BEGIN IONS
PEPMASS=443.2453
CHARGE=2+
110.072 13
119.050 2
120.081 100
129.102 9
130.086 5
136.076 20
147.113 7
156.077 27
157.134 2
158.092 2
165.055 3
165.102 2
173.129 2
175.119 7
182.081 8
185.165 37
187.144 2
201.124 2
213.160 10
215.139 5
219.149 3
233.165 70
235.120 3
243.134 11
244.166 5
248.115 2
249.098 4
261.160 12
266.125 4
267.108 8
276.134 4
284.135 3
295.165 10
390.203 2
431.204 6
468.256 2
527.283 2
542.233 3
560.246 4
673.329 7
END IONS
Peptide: LVIEFQH (confidence 99%)
Mods: none
Calculated mass: 884.4756 Da
Error: +0.5 ppm
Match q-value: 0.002
Order not shown by the fragments: L1-V2
Fragment annotation:
y1 +H 156.08
y2 +Q 284.14
y3 +F 431.20
y4 +E 560.25
y5 +I 673.33
b2 +LV 213.16
y2-H2O 266.13
y2-NH3 267.11
y4-H2O 542.23
a2 185.17
int IE-CO 215.14
int IE 243.13
int FQ 276.13
int IEF 390.20
H immonium 110.07
F immonium 120.08

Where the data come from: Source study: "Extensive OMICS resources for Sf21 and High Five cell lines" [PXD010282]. Species listed for the study: Spodoptera frugiperda and Trichoplusia ni. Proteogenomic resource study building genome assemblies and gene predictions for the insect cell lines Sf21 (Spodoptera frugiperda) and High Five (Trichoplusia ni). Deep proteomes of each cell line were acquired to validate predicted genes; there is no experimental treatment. Conditions of this sample: strain: Sf21; material: cells; extract: tryptic peptides, high pH reversed-phase prefractionated; method: MaxQuant Andromeda peak list, HCD FTMS. Proteins were subjected to digestion with trypsin. Peaks come from MaxQuant's processed lists, in which most multiply charged fragments are given as 1+.